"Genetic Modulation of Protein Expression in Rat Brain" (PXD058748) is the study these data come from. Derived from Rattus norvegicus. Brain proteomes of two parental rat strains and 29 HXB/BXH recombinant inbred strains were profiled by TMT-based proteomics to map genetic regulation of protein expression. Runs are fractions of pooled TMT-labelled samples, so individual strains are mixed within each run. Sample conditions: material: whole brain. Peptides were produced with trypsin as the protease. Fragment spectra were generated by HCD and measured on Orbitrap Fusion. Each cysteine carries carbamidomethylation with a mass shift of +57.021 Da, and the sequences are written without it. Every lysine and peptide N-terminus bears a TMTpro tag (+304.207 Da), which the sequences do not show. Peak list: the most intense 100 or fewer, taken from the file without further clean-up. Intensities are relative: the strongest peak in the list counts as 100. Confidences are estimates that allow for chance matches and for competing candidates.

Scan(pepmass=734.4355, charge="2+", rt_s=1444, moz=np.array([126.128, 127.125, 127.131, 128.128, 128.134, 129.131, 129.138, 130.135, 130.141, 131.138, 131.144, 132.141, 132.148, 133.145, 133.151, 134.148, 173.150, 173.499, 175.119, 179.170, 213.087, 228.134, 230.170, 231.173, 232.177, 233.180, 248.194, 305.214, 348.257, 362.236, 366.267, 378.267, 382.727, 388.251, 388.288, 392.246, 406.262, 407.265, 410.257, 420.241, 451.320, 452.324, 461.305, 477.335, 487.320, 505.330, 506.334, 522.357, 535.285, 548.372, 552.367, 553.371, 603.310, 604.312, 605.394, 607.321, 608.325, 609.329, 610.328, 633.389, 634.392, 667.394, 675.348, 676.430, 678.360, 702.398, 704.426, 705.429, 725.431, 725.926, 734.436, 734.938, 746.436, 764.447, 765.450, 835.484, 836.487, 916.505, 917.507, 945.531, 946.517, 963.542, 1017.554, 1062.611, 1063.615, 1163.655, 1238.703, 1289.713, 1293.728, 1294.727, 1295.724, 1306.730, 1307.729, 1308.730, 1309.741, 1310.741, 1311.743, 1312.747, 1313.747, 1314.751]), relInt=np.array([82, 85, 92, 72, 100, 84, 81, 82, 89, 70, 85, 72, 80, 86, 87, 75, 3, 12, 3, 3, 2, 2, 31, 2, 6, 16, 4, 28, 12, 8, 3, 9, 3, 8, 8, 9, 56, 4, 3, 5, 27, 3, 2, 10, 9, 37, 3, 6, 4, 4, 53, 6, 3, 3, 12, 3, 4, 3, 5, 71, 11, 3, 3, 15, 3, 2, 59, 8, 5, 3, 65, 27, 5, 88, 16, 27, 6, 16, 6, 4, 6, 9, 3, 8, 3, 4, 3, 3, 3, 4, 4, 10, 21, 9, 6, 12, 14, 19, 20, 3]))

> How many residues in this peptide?
Number of residues: 8.

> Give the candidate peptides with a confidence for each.
TVQAPDTK, firm

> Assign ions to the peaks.
451.320: y1, 552.367: y2, 667.394: y3, 764.447: y4, 382.727: y4^2, 835.484: y5, 963.542: y6, 1062.611: y7, 406.262: b1, 505.330: b2, 633.389: b3, 704.426: b4, 916.505: b6, 1017.554: b7, 746.436: y4-H2O, 945.531: y6-H2O, 946.517: y6-NH3, 487.320: b2-H2O, 378.267: a1, 477.335: a2, 605.394: a3, 676.430: a4, 725.431: precursor-H2O^2, 734.436: precursor^2, 213.087: internal-PD, 228.134: internal-VQ, 305.214: whole tag, 126.128: reporter, 127.125: reporter, 127.131: reporter, 128.128: reporter, 128.134: reporter, 129.131: reporter, 129.138: reporter, 130.135: reporter, 130.141: reporter, 131.138: reporter, 131.144: reporter, 132.141: reporter, 132.148: reporter, 133.145: reporter, 133.151: reporter, 134.148: reporter, 407.265: b1 M+1, 452.324: y1 M+1, 506.334: b2 M+1, 553.371: y2 M+1, 634.392: b3 M+1, 705.429: b4 M+1, 725.926: precursor-H2O^2 M+1, 734.938: precursor^2 M+1, 765.450: y4 M+1, 836.487: y5 M+1, 917.507: b6 M+1, 1063.615: y7 M+1